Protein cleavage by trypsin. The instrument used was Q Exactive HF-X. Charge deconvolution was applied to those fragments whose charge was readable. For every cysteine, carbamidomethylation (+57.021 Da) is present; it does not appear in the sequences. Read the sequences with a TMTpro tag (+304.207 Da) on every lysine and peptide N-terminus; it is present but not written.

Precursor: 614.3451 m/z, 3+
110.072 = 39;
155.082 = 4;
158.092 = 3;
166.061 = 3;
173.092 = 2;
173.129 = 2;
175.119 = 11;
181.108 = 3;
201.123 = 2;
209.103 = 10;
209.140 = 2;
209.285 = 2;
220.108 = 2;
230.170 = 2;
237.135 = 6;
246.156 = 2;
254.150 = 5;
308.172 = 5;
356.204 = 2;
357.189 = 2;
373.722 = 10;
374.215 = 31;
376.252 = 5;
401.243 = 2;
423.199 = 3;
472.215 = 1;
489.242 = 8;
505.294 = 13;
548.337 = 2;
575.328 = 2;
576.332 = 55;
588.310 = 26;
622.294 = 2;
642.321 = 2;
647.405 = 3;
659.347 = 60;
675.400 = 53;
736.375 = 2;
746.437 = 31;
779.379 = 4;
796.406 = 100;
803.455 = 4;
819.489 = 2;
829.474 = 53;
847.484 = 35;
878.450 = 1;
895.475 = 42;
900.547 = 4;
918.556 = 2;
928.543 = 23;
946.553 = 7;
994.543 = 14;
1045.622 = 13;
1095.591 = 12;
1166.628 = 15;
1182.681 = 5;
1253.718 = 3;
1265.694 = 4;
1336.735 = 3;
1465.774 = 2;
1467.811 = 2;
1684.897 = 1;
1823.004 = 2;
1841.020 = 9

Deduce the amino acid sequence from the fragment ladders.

Charge 3+ and m/z 614.3451 put the neutral mass of the precursor at 1840.013 Da.

In the y series, reading runs from the C-terminus and begins at water plus a proton (19.018):
y1 175.119: +156.101 = R
y2 246.156: +71.037 = A
y3 374.215: +128.059 = Q
y4 489.242: +115.027 = D
y5 588.310: +99.068 = V
y6 659.347: +71.037 = A
y7 796.406: +137.059 = H
y8 895.475: +99.069 = V
y9 994.543: +99.068 = V
y10 1095.591: +101.048 = T
y11 1166.628: +71.037 = A
y12 1265.694: +99.066 = V
y13 1336.735: +71.041 = A
y14 1465.774: +129.039 = E
Step from the last y ion to MH+: 375.25 = A with the terminal +304.21

In the b series, reading runs from the N-terminus and begins at a proton (1.007):
b1 376.252: +375.245 = A with the terminal +304.21
b2 505.294: +129.042 = E
b3 576.332: +71.038 = A
b4 675.400: +99.068 = V
b5 746.437: +71.037 = A
b6 847.484: +101.047 = T
b7 946.553: +99.069 = V
b8 1045.622: +99.069 = V
b9 1182.681: +137.059 = H
b10 1253.718: +71.037 = A
b12 1467.811: +214.093 = tentatively D + V, order unknown
Going from the last b ion to the whole peptide (MH+ minus water): 355.20 = an open gap

For the matched peptide, AEAVATVVHAVDQAR, the calculated mass is 1840.013 Da.

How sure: 99%
Assignments: 175.119 -> y1; 246.156 -> y2; 374.215 -> y3; 489.242 -> y4; 588.310 -> y5; 659.347 -> y6; 796.406 -> y7; 895.475 -> y8; 994.543 -> y9; 1095.591 -> y10; 1166.628 -> y11; 1265.694 -> y12; 1336.735 -> y13; 1465.774 -> y14; 376.252 -> b1; 505.294 -> b2; 576.332 -> b3; 675.400 -> b4; 746.437 -> b5; 847.484 -> b6; 946.553 -> b7; 1045.622 -> b8; 1182.681 -> b9; 1253.718 -> b10; 1467.811 -> b12; 158.092 -> y1-NH3; 356.204 -> y3-H2O; 357.189 -> y3-NH3; 472.215 -> y4-NH3; 642.321 -> y6-NH3; 779.379 -> y7-NH3; 878.450 -> y8-NH3; 829.474 -> b6-H2O; 928.543 -> b7-H2O; 548.337 -> a3; 647.405 -> a4; 819.489 -> a6; 918.556 -> a7; 1841.020 -> precursor; 155.082 -> internal AT-H2O; 173.092 -> internal AT; 173.129 -> internal TV-CO; 181.108 -> internal HA-CO; 201.123 -> internal TV; 209.103 -> internal HA; 209.140 -> internal VH-CO; 237.135 -> internal VH; 308.172 -> internal VHA; 423.199 -> internal HAVD; 110.072 -> immonium H